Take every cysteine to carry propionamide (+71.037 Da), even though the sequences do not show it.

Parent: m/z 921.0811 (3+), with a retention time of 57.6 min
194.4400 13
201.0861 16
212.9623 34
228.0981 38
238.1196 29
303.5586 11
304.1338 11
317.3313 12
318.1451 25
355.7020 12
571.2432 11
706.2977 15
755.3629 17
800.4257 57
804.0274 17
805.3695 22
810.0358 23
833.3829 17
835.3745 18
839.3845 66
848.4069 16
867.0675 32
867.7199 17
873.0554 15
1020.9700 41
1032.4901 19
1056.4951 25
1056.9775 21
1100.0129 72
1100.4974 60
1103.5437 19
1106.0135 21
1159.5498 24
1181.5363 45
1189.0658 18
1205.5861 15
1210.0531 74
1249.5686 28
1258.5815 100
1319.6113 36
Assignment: GSTPGYSATEDTFKDTANLVREDSEA
Confidence in the match: good
Mods: none; Molecular formula: C115H177N31O48; Precursor error: -5.3 ppm; Intensity explained: 56%; Bonds covered: 12 of 25; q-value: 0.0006; From protein: Low-density lipoprotein receptor-related protein 2 (LRP2, F1N6H1); Neutral mass: 2760.221 Da
Identified fragments: 706.2977 -> y6; 805.3695 -> y7; 1032.4901 -> y9; 1103.5437 -> y10; 1319.6113 -> y12; 848.4069 -> y15(2+); 1020.9700 -> y18(2+); 1056.4951 -> y19(2+); 1100.0129 -> y20(2+); 1181.5363 -> y21(2+); 1210.0531 -> y22(2+); 1258.5815 -> y23(2+); 839.3845 -> y23(3+); 201.0861 -> y2-H2O; 1249.5686 -> y23-H2O(2+); 228.0981 -> b3-H2O; 318.1451 -> internal PGY

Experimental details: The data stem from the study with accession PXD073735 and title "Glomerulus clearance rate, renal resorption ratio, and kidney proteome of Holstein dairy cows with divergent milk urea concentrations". Derived from Bos taurus. Digestion of the proteins employed trypsin. Instrument: Q Exactive HF.